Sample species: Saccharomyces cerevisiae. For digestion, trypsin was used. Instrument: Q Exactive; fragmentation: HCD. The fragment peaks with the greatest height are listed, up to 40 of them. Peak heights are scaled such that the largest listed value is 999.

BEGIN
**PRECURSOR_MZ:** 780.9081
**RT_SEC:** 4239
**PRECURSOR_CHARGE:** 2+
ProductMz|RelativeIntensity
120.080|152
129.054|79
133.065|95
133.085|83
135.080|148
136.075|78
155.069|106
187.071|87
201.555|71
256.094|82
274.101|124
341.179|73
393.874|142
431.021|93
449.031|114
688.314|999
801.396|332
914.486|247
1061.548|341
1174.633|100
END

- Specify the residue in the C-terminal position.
  It is lysine (K).

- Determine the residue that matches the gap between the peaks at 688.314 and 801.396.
  The match is leucine or isoleucine (L/I): gap 113.082, residue mass 113.084.

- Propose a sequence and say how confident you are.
  GESLLFLLPGEEEK - confident

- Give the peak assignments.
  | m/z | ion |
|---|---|
| 688.314 | y6 |
| 1061.548 | y9 |
| 801.396 | y7 |
| 914.486 | y8 |
| 120.080 | immonium F |
| 274.101 | b3 |
| 1174.633 | y10 |
| 187.071 | b2 |
| 256.094 | b3-H2O |

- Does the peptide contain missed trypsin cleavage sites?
  No site was missed.